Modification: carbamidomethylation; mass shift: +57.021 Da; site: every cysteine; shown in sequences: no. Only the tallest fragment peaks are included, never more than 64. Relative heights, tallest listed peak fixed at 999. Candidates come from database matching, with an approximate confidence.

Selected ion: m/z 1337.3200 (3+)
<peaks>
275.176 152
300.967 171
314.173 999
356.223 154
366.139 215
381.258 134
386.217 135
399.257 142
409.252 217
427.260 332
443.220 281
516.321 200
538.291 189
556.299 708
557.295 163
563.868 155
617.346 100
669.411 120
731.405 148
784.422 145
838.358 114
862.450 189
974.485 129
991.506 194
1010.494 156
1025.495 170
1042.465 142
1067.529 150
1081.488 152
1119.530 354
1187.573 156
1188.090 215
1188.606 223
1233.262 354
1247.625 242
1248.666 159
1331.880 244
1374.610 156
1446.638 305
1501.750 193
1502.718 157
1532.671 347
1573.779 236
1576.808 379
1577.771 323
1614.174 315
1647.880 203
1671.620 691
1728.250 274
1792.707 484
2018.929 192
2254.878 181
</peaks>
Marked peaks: 275.18 (y2), 516.32 (y4), 731.41 (y6), 862.45 (y7), 991.51 (y8), 1247.63 (y10), 314.17 (b3), 427.26 (b4), 556.30 (b5), 784.42 (b7), 1119.53 (b10), 974.49 (y8-NH3), 409.25 (b4-H2O), 538.29 (b5-H2O), 1374.61 (b12-H2O), 1187.57 (b21-H2O 2+), 356.22 (int. LIE)
Leading candidate: EALIEIDYGDLCEDLKDAQAEEEIKQEMNTLQQK, 90%
Elemental formula: C169H273N43O65S2
Monoisotopic mass: 4008.8820 Da
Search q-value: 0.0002
Protein: Structural maintenance of chromosomes protein 1A (SMC1A, Q14683)
Position in protein: 976-1009
Precursor neutral mass: 4008.938 Da
Order not shown by the fragments: E1-L3, I6-D7, Y8-D10, L11-I24, K25-Q26, N29-T30, L31-Q32, Q33-K34

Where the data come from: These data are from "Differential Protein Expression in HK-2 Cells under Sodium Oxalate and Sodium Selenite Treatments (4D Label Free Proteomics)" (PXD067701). The sample derives from Homo sapiens. Sample details: strain: HK-2; material: cells. Cleaved with trypsin. MS instrument: Q Exactive | fragmentation: HCD.